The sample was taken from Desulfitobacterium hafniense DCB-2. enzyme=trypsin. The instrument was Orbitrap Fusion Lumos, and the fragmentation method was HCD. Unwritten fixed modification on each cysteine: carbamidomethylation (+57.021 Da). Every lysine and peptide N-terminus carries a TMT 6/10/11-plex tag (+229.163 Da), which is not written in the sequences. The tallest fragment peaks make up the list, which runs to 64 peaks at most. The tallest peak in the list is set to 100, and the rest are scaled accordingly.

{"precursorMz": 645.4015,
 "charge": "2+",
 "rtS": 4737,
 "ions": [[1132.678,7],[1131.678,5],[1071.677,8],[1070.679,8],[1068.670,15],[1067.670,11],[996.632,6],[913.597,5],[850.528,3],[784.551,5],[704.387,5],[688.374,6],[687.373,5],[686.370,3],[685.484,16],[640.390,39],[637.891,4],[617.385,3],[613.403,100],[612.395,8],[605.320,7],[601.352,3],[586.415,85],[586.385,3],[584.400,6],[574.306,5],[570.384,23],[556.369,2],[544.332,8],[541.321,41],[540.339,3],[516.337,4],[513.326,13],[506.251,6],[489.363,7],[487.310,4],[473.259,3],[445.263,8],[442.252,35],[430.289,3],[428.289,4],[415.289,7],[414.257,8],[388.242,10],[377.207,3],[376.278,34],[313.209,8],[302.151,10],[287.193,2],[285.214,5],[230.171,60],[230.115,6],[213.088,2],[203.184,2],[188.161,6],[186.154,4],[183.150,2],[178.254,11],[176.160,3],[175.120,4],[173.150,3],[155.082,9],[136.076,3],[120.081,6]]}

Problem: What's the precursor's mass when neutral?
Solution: (m/z − 1.00728) × 2 = 1288.788 Da.

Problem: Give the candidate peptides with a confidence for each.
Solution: M(ox)EVVPLK (confidence 99%)

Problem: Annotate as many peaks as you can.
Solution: parent-CH4SO++ (613.403) | y_3 (586.415) | tag ion (230.171) | b_3-CH4SO (541.321) | b_4-CH4SO (640.390) | b_2-CH4SO (442.252) | y_1 (376.278) | y_4 (685.484) | b_3 (605.320) | y_2 (489.363) | b_2 (506.251) | b_4 (704.387) | y_6 (913.597) | y_5 (784.551) | b_1 (377.207) | b_6-CH4SO (850.528)

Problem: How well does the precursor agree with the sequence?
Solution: The calculated m/z comes out at 645.3988, for an error of +4.2 ppm.

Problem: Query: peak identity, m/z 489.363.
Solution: The ion at m/z 489.363 is y_2, corresponding to the last 2 residues (LK), charge 1+.